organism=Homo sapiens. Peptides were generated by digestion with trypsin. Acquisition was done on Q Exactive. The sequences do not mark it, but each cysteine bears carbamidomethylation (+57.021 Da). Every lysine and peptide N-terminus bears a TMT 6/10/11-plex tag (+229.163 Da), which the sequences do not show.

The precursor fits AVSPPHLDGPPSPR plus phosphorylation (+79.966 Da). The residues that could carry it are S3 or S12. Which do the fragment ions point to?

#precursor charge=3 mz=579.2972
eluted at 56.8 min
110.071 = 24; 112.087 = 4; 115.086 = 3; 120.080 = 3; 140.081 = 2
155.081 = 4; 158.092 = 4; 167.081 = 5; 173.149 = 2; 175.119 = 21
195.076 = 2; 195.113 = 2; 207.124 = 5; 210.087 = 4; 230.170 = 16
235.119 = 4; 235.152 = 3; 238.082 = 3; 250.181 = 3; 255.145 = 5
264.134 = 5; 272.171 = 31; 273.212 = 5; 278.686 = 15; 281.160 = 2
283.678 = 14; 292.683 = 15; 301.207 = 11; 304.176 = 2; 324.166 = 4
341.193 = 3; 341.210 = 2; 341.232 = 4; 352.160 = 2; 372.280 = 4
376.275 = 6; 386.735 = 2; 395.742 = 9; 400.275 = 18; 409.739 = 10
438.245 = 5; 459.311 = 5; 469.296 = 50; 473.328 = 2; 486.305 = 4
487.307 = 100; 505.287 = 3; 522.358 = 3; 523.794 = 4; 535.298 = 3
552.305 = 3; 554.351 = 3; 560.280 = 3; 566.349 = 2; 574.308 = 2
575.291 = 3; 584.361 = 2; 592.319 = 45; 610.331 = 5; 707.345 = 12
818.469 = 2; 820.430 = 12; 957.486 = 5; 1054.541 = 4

Modification at S12 explains b6++ at 409.739, b3 at 487.307 and b8++ at 523.794; modification at S3 does not. The modification sits at S12, so the peptide is AVSPPHLDGPPS[Phospho]PR.

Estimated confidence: 0.99
Fragment matches:
175.119 → y1
272.171 → y2
301.207 → b1
400.275 → b2
487.307 → b3
584.361 → b4
818.469 → b6
409.739 → b6++
523.794 → b8++
552.305 → b9++
158.092 → y1-NH3
255.145 → y2-NH3
341.193 → y3-H3PO4
438.245 → y4-H3PO4
535.298 → y5-H3PO4
592.319 → y6-H3PO4
707.345 → y7-H3PO4
820.430 → y8-H3PO4
957.486 → y9-H3PO4
1054.541 → y10-H3PO4
469.296 → b3-H2O
566.349 → b4-H2O
273.212 → a1
372.280 → a2
459.311 → a3
155.081 → GP internal
195.113 → PP internal
207.124 → PH-CO internal
235.119 → PH internal
560.280 → PPHLD internal
110.071 → H immonium
112.087 → R-NH3 immonium
230.170 → whole tag